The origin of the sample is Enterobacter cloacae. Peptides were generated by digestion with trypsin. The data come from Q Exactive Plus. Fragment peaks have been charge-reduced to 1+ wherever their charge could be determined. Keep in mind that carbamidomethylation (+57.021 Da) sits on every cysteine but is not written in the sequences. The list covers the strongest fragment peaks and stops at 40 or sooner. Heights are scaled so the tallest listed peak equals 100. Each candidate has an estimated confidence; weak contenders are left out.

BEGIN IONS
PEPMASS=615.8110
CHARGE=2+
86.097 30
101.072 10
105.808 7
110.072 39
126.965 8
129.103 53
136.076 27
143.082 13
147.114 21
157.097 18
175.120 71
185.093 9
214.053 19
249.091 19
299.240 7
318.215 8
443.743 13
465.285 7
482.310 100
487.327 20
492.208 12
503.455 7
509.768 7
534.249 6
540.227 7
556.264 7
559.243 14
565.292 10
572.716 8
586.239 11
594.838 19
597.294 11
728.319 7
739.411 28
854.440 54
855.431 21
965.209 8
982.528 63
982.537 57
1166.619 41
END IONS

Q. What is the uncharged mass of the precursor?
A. 1229.607 Da, i.e. (m/z − 1.00728) × 2.

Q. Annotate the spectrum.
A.
y_1	175.12
y_4	482.31
y_6	739.41
y_7	854.44
y_8	982.53
y_9 2+	565.29
b_2	249.09
b_4	492.21
y_4-NH3	465.29
b_2-CH4SO	185.09
immonium L/I	86.10
immonium Q	101.07

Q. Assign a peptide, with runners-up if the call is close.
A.
1. TM(+15.99)KDQEPPIR (prob. 99%)

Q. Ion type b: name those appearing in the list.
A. b2 and b4.

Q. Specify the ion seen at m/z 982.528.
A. m/z 982.528 is assigned as y_8, that is, the last 8 residues (KDQEPPIR), charge 1+.

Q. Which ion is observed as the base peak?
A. The peak at m/z 482.310 is the ion y_4, which here means the last 4 residues (PPIR), charge 1+.

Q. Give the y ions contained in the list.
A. y1, y4, y6, y7, y8 and y9.